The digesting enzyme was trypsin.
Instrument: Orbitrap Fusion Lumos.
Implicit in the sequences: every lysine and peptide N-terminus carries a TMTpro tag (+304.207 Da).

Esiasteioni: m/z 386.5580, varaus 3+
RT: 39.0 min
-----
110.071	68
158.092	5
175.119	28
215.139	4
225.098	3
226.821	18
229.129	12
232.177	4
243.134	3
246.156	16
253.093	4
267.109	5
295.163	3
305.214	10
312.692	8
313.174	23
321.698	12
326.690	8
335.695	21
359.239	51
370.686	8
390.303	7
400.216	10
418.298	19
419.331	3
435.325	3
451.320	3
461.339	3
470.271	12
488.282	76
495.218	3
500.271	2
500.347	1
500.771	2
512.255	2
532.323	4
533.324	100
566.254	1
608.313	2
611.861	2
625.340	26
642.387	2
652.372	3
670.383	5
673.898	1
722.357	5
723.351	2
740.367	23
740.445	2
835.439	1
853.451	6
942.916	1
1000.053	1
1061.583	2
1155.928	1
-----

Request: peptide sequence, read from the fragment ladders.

The precursor appears at m/z 386.5580 with charge 3+; its neutral mass is 1156.652 Da.

Beginning at water plus a proton (19.018), read the y ions from the C-terminus:
y1 175.119: +156.101 = R
y2 246.156: +71.037 = A
y3 359.239: +113.083 = L/I
y4 488.282: +129.043 = E
y5 625.340: +137.058 = H
y6 740.367: +115.027 = D
How far from the last y ion to MH+? 417.29 = L/I with the terminal +304.21

b ions read from the N-terminal end; the starting point is a proton (1.007):
b1 418.298: +417.291 = L/I with the terminal +304.21
b2 533.324: +115.026 = D
b3 670.383: +137.059 = H

The matching sequence is LDHEIAR, which has a calculated mass of 1156.653 Da. The ladders do not distinguish L from I.

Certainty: almost certain, 99%
Matched peaks: y1 at 175.119, y2 at 246.156, y3 at 359.239, y4 at 488.282, y5 at 625.340, y5(2+) at 313.174, y6 at 740.367, y6(2+) at 370.686, b1 at 418.298, b2 at 533.324, b3 at 670.383, b3(2+) at 335.695, b4(2+) at 400.216, y1-17 at 158.092, y2-17 at 229.129, y4-18 at 470.271, y5-17 at 608.313, y6-18 at 722.357, b3-18 at 652.372, b3-18(2+) at 326.690, a1 at 390.303, a3 at 642.387, internal EI-28 at 215.139, internal DH-28 at 225.098, internal EI at 243.134, internal DH at 253.093, internal HE at 267.109, internal DHEI at 495.218, imm H at 110.071, intact tag at 305.214